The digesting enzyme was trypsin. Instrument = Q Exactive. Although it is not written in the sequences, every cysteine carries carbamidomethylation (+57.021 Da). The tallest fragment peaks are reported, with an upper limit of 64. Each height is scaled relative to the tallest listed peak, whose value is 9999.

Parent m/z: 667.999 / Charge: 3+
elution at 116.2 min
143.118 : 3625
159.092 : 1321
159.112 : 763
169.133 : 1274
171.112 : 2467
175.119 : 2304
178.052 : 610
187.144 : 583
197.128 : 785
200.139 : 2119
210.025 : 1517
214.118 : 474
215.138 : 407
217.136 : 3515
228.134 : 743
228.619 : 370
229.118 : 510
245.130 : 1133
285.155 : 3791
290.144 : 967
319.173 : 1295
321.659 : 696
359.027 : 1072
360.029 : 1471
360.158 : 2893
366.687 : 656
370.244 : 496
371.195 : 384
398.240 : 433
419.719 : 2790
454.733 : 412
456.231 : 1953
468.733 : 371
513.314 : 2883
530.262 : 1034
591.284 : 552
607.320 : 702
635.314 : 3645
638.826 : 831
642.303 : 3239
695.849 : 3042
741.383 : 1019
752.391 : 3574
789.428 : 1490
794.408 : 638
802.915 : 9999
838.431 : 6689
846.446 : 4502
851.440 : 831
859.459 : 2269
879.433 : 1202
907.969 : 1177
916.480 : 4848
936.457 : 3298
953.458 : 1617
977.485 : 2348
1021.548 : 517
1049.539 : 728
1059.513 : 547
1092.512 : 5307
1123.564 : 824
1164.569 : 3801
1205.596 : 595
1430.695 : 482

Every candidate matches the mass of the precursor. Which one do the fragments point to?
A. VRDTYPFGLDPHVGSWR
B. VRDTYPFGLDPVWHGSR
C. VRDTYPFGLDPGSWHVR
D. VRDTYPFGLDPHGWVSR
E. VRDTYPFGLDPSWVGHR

It's B: VRDTYPFGLDPVWHGSR. Matched b and y ions by option: 14 for A, 18 for B, 14 for C, 14 for D and 14 for E.

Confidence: 90%
Fragment matches: 175.12 is y1, 319.17 is y3, 456.23 is y4, 228.62 is y4(2+), 321.66 is y5(2+), 741.38 is y6, 371.20 is y6(2+), 838.43 is y7, 419.72 is y7(2+), 953.46 is y8, 1123.56 is y10, 635.31 is b5, 366.69 is b6(2+), 879.43 is b7, 936.46 is b8, 468.73 is b8(2+), 1049.54 is b9, 1164.57 is b10, 607.32 is a5, 851.44 is a7, 1021.55 is a9, 530.26 is int. PFGLD, 159.09 is Imm-W